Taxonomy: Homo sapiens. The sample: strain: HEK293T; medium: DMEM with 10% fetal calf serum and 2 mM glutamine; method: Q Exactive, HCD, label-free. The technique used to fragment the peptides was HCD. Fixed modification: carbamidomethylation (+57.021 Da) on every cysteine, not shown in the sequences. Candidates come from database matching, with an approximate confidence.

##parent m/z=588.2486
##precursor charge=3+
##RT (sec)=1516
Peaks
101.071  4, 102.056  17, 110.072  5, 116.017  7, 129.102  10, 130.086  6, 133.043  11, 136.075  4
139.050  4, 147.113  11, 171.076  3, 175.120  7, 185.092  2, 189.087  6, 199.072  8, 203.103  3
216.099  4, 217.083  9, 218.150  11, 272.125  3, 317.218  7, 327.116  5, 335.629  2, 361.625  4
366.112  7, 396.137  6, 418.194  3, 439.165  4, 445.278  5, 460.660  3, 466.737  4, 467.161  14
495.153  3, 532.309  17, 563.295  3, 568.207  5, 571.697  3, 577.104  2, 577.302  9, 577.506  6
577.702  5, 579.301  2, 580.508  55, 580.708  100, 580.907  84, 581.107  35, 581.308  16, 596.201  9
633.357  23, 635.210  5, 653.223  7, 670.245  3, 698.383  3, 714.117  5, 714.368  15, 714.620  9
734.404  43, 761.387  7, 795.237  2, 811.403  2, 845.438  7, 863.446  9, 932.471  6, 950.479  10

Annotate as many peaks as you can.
{"y1": 147.113, "y2": 218.150, "y3": 317.218, "y4": 445.278, "y5": 532.309, "y6": 633.357, "y7": 734.404, "y8": 863.446, "y9": 950.479, "b3": 467.161, "b4": 596.201, "b5": 653.223, "y1-H2O": 129.102, "y1-NH3": 130.086, "y8-H2O": 845.438, "y9-H2O": 932.471, "y9-H2O(2+)": 466.737, "b5-H2O": 635.210, "b6-H2O": 795.237, "a3": 439.165, "a4": 568.207, "int. TTSQ": 418.194, "immonium Q": 101.071, "immonium E": 102.056, "immonium C(cam)": 133.043, "immonium Y": 136.075}

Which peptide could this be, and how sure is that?
- (ac)-CTYEGCSETTSQVAK | high